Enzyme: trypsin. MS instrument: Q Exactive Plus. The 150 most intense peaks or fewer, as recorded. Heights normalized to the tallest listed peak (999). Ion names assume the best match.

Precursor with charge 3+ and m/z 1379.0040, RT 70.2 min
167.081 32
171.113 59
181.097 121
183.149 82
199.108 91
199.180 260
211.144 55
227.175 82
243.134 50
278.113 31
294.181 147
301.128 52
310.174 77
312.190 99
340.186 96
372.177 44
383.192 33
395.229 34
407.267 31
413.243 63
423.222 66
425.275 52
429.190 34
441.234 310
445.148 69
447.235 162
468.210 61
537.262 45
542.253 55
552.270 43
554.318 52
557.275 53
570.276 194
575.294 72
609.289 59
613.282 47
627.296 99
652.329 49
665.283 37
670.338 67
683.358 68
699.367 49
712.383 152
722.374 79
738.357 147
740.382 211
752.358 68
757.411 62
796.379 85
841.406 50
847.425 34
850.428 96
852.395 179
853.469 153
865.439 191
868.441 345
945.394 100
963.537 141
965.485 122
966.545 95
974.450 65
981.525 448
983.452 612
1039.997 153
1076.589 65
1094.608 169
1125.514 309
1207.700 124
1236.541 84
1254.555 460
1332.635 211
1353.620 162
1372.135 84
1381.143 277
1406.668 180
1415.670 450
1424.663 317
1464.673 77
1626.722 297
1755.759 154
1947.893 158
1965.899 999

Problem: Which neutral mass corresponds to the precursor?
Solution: 4133.990 Da, from (m/z − 1.00728) × 3.

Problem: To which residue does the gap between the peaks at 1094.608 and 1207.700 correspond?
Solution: The separation is 113.092, consistent with leucine or isoleucine (L/I) at residue mass 113.084.

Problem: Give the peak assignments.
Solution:
* 171.11 = internal-GL
* 181.10 = internal-PT-H2O
* 183.15 = internal-IP-CO
* 199.11 = internal-PT
* 199.18 = a(2)
* 211.14 = internal-IP
* 227.18 = b(2)
* 243.13 = internal-LE
* 278.11 = internal-NY
* 294.18 = internal-IPT-H2O
* 301.13 = internal-HY
* 310.17 = y(2)
* 312.19 = internal-IPT
* 340.19 = internal-PLE
* 372.18 = internal-LEE
* 407.27 = b(4)-H2O
* 425.28 = b(4)
* 429.19 = internal-YQH
* 441.23 = internal-PTLE
* 447.24 = y(3)
* 570.28 = internal-PTLEE
* 575.29 = y(4)
* 613.28 = internal-PLESDA
* 627.30 = internal-PTLEEG
* 738.36 = y(5)
* 852.40 = y(6)
* 853.47 = b(8)
* 965.49 = y(7)
* 966.55 = b(9)
* 974.45 = y(16)-H2O^2+
* 983.45 = y(16)^2+
* 1040.00 = y(17)^2+
* 1076.59 = b(10)-H2O
* 1094.61 = b(10)
* 1125.51 = y(8)
* 1207.70 = b(11)
* 1236.54 = y(9)-H2O
* 1254.56 = y(9)
* 1332.64 = y(23)^2+
* 1353.62 = y(10)
* 1406.67 = y(11)-H2O
* 1415.67 = y(25)-H3PO4^2+
* 1424.66 = y(11)
* 1464.67 = y(25)^2+
* 1626.72 = y(13)
* 1755.76 = y(14)
* 1947.89 = y(16)-H2O
* 1965.90 = y(16)

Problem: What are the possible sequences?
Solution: IIPTLEEGLQLPS[+79.9663]PTATSQLPLESDAVEC[+57.0215]LNYQHYK
P(correct): 0.95
Lower-ranked matches: none found

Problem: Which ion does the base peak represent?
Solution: The peak at m/z 1965.899 belongs to y(16), i.e. the last 16 residues (PLESDAVECLNYQHYK), charge 1+.

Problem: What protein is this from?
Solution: Heterogeneous nuclear ribonucleoprotein K (HNRNPK, P61978), residues 104 to 139.